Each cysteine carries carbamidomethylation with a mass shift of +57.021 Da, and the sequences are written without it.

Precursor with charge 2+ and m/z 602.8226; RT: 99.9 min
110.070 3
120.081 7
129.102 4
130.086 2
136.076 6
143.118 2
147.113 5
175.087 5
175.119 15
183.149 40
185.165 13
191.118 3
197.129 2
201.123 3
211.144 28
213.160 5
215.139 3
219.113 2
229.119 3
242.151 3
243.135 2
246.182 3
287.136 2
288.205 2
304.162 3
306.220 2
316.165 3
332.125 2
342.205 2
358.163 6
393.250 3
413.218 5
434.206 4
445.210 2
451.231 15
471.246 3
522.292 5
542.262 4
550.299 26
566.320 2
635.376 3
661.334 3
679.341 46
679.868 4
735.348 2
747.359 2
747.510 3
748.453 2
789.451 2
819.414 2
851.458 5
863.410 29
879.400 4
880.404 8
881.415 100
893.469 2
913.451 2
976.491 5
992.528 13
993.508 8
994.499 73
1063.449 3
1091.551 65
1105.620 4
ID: LPLW[Oxidation]EVFER 0.90
PTMs: oxidation on W4; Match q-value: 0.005; From protein: Cytosol aminopeptidase domain-containing protein (g.36720, A0A1B6EUW7); Protein positions: 263-271; Precursor neutral mass: 1203.631 Da
Fragment ions: 175.119 y1 +R | 304.162 y2 +E | 451.231 y3 +F | 550.299 y4 +V | 679.341 y5 +E | 881.415 y6 +W[Oxidation] | 994.499 y7 +L | 1091.551 y8 +P | 211.144 b2 +LP | 287.136 y2-NH3 | 434.206 y3-NH3 | 661.334 y5-H2O | 863.410 y6-H2O | 976.491 y7-H2O | 306.220 b3-H2O | 183.149 a2 | 201.123 internal-EV-CO | 229.119 internal-EV | 316.165 internal-LW[Oxidation] | 332.125 internal-W[Oxidation]E | 413.218 internal-PLW[Oxidation] | 445.210 internal-LW[Oxidation]E | 542.262 internal-PLW[Oxidation]E | 120.081 immonium F

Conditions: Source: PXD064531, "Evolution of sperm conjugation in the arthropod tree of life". Sample details: organism: Cuerna striata; material: spermatostyles (pooled from several males); extract: SDS-PAGE gel slice, in-gel tryptic digest; fraction: gel slice 3. The proteins had been digested by trypsin. Measurements were performed with Orbitrap Fusion Lumos as the instrument.